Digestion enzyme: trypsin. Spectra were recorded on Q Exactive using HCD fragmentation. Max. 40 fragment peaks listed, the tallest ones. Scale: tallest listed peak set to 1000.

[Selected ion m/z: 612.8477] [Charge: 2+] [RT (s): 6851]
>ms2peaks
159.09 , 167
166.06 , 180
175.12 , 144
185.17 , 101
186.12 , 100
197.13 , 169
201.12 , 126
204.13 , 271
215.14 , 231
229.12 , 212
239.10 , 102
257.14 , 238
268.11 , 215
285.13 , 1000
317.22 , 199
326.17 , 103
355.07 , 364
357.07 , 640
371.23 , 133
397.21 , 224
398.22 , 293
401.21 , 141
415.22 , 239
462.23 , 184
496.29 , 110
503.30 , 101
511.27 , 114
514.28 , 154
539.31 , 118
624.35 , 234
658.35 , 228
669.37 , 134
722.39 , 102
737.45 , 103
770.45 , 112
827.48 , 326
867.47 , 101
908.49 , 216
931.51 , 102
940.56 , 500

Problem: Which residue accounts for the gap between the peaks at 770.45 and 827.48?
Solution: Between the peaks lies a gap of 57.03, matching glycine (G), for which the residue mass is 57.02.

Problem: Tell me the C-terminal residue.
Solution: Lysine (K)

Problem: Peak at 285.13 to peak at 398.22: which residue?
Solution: The gap comes to 113.09. The residue that fits is leucine or isoleucine (L/I), residue mass 113.08.

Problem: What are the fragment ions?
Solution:
y2	204.13
y3	317.22
y4	503.30
y7	770.45
y8	827.48
y9	940.56
y10++	539.31
b2	285.13
b3	398.22
b7	722.39
b8	908.49
y2-H2O	186.12
a2	257.14
W immonium	159.09

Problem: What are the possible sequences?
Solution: {"FHIGGPLWIGK": "99%"}